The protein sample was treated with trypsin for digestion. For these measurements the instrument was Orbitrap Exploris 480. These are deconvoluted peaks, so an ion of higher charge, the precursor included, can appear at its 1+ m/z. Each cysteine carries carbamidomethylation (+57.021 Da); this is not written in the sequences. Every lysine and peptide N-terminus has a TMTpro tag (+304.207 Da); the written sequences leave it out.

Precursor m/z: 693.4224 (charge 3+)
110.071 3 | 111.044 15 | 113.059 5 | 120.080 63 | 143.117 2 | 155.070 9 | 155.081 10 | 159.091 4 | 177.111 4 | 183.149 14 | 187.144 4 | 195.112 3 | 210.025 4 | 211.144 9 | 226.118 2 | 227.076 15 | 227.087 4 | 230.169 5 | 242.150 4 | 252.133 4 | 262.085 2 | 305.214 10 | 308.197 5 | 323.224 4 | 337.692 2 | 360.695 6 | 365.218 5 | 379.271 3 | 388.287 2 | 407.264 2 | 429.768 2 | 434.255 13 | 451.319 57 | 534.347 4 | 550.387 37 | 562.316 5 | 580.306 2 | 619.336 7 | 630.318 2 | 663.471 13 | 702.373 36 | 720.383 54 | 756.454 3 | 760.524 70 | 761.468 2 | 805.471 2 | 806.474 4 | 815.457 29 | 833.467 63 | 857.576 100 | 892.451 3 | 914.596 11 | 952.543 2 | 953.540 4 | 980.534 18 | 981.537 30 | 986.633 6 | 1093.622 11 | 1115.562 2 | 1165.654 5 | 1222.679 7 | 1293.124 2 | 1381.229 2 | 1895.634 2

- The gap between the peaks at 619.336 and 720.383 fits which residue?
  Peak-to-peak difference 101.047; matches threonine (T), residue mass 101.048.

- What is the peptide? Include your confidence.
  EQGTIFLAGPPLVK (high, 99%)

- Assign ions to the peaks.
  imm(F) = 120.080 | int. GP = 155.081 | int. PL-CO = 183.149 | int. PP = 195.112 | int. PL = 211.144 | int. AGP = 226.118 | int. LAG = 242.150 | int. GPP = 252.133 | tag ion = 305.214 | int. PPL = 308.197 | int. GPPL = 365.218 | int. PPLV = 407.264 | b1 = 434.255 | y1 = 451.319 | y2 = 550.387 | b2 = 562.316 | b3 = 619.336 | y3 = 663.471 | b4-H2O = 702.373 | b4 = 720.383 | y4 = 760.524 | a5 = 805.471 | b5-H2O = 815.457 | b5 = 833.467 | y5 = 857.576 | y6 = 914.596 | a6 = 952.543 | b6 = 980.534 | b7 = 1093.622

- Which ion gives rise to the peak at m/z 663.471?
  The ion y3 gives the peak at m/z 663.471; it corresponds to the last 3 residues (LVK), charge 1+.

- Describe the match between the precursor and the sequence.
  Compared with the calculated m/z (693.4217), the error amounts to +1.0 ppm.